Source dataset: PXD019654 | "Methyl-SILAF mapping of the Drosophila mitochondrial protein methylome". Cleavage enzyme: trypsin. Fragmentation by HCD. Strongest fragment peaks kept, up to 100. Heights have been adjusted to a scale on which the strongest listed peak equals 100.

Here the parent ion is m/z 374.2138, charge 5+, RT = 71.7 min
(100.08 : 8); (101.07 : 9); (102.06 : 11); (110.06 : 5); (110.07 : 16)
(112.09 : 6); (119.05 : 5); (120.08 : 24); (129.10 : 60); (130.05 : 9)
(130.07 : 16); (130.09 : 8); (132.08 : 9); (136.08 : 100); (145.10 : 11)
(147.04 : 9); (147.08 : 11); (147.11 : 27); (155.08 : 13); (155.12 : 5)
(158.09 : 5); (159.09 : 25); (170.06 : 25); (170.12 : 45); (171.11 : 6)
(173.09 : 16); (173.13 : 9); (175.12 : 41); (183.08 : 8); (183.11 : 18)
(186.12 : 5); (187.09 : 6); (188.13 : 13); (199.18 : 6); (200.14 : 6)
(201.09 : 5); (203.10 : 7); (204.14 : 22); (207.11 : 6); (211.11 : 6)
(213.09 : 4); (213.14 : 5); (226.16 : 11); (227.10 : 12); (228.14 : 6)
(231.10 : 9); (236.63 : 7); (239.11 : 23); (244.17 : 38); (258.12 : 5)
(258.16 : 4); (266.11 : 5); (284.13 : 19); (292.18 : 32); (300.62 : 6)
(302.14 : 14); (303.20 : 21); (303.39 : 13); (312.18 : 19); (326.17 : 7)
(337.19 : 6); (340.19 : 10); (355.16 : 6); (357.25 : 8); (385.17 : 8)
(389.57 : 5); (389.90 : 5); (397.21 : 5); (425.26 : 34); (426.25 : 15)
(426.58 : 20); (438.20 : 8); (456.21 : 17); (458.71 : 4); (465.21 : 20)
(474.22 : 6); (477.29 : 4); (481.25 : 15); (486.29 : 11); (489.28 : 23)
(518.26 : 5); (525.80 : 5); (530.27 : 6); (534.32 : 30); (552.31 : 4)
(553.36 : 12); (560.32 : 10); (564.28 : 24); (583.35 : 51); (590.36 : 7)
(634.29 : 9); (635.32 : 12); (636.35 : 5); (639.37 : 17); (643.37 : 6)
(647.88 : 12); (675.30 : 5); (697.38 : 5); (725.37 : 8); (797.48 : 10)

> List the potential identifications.
* ATEATVQVNRPFKLHR (prob. 99%)

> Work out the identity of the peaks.
101.07 (imm. Q), 102.06 (imm. E), 110.07 (imm. H), 112.09 (imm. R-NH3), 120.08 (imm. F), 145.10 (a2), 155.08 (b2-H2O), 158.09 (y1-NH3), 173.09 (b2), 175.12 (y1), 213.14 (y3 2+), 284.13 (b3-H2O), 302.14 (b3), 312.18 (y2), 355.16 (b4-H2O), 389.57 (y9 3+), 389.90 (y9 3+ isotope), 425.26 (y3), 456.21 (b5-H2O), 474.22 (b5), 477.29 (y7 2+), 525.80 (y8-NH3 2+), 534.32 (y8 2+), 553.36 (y4), 639.37 (y10-NH3 2+), 647.88 (y10 2+), 797.48 (y6)